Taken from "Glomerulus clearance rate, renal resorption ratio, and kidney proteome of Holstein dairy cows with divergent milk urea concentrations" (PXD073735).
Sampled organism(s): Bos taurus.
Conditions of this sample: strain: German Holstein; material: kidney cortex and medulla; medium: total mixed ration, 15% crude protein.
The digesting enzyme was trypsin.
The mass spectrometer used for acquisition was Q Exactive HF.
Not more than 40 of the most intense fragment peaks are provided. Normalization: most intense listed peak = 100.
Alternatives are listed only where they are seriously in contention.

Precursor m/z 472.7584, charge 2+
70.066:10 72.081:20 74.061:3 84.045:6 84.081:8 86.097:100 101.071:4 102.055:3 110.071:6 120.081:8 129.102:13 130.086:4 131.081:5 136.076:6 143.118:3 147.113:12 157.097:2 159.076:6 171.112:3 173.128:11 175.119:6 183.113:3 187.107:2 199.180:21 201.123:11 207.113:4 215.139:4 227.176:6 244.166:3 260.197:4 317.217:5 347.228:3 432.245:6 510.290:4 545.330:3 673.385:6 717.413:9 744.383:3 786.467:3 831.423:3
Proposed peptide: LSSFYSLK (0.99)
PTMs: none; Monoisotopic mass: 943.5015 Da; Mass error: +0.8 ppm; Backbone bonds with an ion: 6 of 7; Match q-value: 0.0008; Protein: Serpin B5 (SERPINB5, A0A3Q1NF64); Protein positions: 124-131; Observed mass: 943.502 Da; Residues whose order the peaks leave open: S3-F4
Annotation: 147.113: y1, 260.197: y2, 347.228: y3, 510.290: y4, 744.383: y6, 831.423: y7, 201.123: b2, 129.102: y1-H2O, 130.086: y1-NH3, 183.113: b2-H2O, 173.128: a2, 84.081: imm(K-NH3), 86.097: imm(L/I), 120.081: imm(F), 136.076: imm(Y)